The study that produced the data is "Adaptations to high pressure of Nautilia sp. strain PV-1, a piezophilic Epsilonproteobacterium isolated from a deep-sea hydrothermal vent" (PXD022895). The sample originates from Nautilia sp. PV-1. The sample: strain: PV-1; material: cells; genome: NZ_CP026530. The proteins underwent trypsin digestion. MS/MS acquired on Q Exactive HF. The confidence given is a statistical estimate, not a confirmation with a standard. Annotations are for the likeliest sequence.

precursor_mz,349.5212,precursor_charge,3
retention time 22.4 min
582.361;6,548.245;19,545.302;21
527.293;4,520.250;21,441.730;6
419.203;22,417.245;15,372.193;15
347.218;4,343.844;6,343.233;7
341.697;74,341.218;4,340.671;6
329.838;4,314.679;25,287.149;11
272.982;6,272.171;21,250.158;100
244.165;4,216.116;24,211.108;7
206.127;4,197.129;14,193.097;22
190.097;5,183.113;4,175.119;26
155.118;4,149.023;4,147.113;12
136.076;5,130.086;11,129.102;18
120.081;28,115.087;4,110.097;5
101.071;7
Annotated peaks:
y1 +R 175.12
y2 +P 272.17
y4^2 +AR 250.16
y5^2 +E 314.68
y6^2 +D 372.19
b3 +FRD 419.20
b4 +E 548.25
y3-NH3^2 206.13
y7-NH3^2 441.73
b2-NH3 287.15
a4 520.25
p-NH3^3 343.84
F immonium 120.08
Call: FRDEARPR
Confidence: 99%
Lower-ranked matches: none close
PTMs: none; Precursor error: +0.0 ppm; Intensity explained: 50%; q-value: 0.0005; Protein match: Proline--tRNA ligase (proS, B9LA07); Neutral mass: 1045.542 Da